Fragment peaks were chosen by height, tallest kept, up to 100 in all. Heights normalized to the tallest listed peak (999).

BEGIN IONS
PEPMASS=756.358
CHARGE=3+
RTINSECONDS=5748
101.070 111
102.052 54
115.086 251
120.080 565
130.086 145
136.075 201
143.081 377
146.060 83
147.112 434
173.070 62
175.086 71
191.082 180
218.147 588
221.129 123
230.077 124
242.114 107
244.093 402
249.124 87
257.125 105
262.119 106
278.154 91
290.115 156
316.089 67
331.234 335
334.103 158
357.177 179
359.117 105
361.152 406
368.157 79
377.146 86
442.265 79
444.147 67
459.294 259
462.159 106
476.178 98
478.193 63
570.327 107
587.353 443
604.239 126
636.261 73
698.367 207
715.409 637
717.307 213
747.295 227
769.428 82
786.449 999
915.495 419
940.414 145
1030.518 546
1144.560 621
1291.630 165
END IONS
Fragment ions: 147.112 is y_1 | 218.147 is y_2 | 331.234 is y_3 | 459.294 is y_4 | 587.353 is y_5 | 715.409 is y_6 | 786.449 is y_7 | 915.495 is y_8 | 1030.518 is y_9 | 1144.560 is y_10 | 1291.630 is y_11 | 143.081 is b_2 | 361.152 is b_3 | 476.178 is b_4 | 604.239 is b_5 | 130.086 is y_1-NH3 | 442.265 is y_4-NH3 | 570.327 is y_5-NH3 | 769.428 is y_7-NH3 | 115.086 is a_2 | 221.129 is int. TF-CO | 230.077 is int. ND | 244.093 is int. DQ | 249.124 is int. TF | 257.125 is int. QQ | 262.119 is int. FN | 290.115 is int. AW(diox) | 334.103 is int. W(diox)D | 357.177 is int. DQL | 377.146 is int. FND | 478.193 is int. TFND | 101.070 is immonium Q | 120.080 is immonium F
ID: AAW(diox)DQLGTTFNDEAQQQLAK
ID confidence: good, 90%
Modifications: dioxidation on W3
Matched intensity: 81%
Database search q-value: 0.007

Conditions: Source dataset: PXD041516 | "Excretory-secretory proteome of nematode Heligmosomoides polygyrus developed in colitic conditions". Origin (species): Heligmosomoides polygyrus bakeri. Recorded for this sample: material: excretory-secretory products; time: L4 stage (6 days post infection). enzyme=trypsin. MS used: LTQ Orbitrap Elite.